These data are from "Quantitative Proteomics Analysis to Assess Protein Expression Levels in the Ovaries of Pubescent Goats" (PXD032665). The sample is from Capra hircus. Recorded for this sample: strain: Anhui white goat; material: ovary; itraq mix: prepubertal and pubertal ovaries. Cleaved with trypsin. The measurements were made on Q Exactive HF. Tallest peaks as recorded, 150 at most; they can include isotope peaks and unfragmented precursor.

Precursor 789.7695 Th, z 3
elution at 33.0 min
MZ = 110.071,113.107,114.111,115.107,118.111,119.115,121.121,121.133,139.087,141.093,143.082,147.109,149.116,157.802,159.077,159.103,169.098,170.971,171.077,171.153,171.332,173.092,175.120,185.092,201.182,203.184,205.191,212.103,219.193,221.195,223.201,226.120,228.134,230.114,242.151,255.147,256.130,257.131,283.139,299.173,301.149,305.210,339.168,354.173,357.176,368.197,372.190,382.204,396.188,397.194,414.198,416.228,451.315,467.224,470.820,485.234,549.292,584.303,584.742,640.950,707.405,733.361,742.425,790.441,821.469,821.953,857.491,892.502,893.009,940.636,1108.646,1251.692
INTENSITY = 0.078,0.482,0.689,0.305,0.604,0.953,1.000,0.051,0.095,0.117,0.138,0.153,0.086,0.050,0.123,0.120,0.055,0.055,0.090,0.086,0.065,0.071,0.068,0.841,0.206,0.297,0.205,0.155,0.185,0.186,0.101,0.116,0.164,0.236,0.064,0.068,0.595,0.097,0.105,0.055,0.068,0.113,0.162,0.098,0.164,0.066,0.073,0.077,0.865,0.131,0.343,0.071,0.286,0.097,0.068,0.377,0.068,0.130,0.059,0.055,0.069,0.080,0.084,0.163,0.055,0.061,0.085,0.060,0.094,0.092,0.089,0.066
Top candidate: (ac)-AAATGAVAASAASGQAEGK(itraq8)K(itraq8)
Reliability: confident, 99%
Modifications: acetylation on the N-terminus, an iTRAQ 8-plex tag on K19 and an iTRAQ 8-plex tag on K20
Monoisotopic mass: 2366.3015 Da
Error: -6.3 ppm
Bond coverage: 10 of 19
Protein match: SAFB-like transcription modulator (SLTM, A0A452DYA0)
Position in protein: 2-21
Organism: Capra hircus
Measured neutral mass: 2366.287 Da
Ions assigned:
- 113.11: reporter
- 114.11: reporter
- 115.11: reporter
- 118.11: reporter
- 119.12: reporter
- 121.12: reporter
- 143.08: internal AA
- 159.08: internal TG
- 173.09: internal AT
- 185.09: b2
- 212.10: internal ATG-H2O
- 228.13: a3
- 230.11: internal ATG
- 242.15: internal AVA
- 256.13: b3
- 257.13: b3 isotope
- 301.15: internal AATG
- 305.21: whole tag
- 339.17: b4-H2O
- 357.18: b4
- 396.19: b5-H2O
- 397.19: b5-H2O isotope
- 414.20: b5
- 451.32: y1
- 467.22: b6-H2O
- 470.82: y3++
- 485.23: b6
- 584.30: b7
- 742.43: y9++
- 821.47: y11++
- 892.50: y13++
- 893.01: y13++ isotope
- 940.64: y3